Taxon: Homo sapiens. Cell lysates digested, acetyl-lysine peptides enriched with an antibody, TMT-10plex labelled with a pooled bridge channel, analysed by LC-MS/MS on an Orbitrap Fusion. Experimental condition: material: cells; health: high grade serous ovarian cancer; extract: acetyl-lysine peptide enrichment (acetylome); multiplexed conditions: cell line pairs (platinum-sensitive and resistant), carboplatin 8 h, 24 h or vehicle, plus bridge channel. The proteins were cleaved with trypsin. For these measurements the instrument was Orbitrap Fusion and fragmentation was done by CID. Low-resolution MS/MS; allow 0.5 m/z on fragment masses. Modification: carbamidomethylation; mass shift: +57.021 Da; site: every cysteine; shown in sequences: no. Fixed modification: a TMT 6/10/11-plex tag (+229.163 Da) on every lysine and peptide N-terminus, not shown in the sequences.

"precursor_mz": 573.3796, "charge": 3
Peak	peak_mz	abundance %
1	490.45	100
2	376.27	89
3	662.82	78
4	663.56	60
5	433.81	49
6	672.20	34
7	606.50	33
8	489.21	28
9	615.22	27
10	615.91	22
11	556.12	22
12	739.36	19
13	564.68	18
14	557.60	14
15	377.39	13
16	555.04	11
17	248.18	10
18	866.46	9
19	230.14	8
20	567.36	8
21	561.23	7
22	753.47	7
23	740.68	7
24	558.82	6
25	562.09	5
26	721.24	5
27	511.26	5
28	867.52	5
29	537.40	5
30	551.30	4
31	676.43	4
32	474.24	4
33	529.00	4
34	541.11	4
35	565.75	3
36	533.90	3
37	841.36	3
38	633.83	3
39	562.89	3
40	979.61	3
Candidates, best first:
1) TLPVLLLYSIK (99%)
Formula: C78[13C]8H146N14[15N]2O19
Theoretical neutral mass: 1717.1159 Da
Precursor error: +0.6 ppm
Intensity explained: 67%
Backbone bonds with an ion: 6 of 10
Fragment matches:
- y1, 376.27
- b6++, 433.81
- y6-H2O++, 474.24
- y2, 489.21
- b7++, 490.45
- b3, 541.11
- precursor-H2O+++, 567.36
- b9-H2O++, 606.50
- b9++, 615.22
- b10-H2O++, 662.82
- b10++, 672.20
- y4, 739.36
- b5, 753.47
- b6, 866.46
- b6 isotope, 867.52
- b7, 979.61